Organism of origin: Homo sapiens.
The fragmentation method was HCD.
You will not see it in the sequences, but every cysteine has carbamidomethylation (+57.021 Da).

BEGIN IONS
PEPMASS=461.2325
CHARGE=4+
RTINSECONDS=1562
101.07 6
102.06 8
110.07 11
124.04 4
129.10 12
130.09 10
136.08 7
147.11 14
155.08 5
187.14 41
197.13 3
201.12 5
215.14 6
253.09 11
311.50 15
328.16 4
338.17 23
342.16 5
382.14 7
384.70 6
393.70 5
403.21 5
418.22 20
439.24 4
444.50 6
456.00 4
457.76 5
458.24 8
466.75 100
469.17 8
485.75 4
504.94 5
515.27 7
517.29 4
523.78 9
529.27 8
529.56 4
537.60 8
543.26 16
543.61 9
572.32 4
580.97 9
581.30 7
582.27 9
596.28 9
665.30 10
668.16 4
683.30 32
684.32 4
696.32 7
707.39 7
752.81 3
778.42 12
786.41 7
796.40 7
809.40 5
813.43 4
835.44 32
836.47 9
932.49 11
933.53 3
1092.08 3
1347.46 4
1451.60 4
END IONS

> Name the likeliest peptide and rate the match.
- TLDHESLNPGAQRFEK | 99%

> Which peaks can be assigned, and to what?
101.07 is immonium Q; 102.06 is immonium E; 110.07 is immonium H; 129.10 is y1-H2O; 130.09 is y1-NH3; 147.11 is y1; 155.08 is PG internal; 187.14 is a2; 197.13 is b2-H2O; 201.12 is SL internal; 215.14 is b2; 253.09 is DH internal; 311.50 is y8^3+; 342.16 is b6^2+; 418.22 is y7^2+; 458.24 is y8-NH3^2+; 466.75 is y8^2+; 515.27 is y9-NH3^2+; 523.78 is y9^2+; 543.26 is y14^3+; 596.28 is b5; 683.30 is b6; 707.39 is y5; 778.42 is y6; 835.44 is y7; 932.49 is y8

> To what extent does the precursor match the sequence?
m/z (calc) = 461.2340; error = -3.2 ppm.

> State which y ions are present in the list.
y1, y5, y6, y7, y8, y9 and y14.

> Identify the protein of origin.
Hexokinase-3 (HK3, P52790), residues 293 to 308.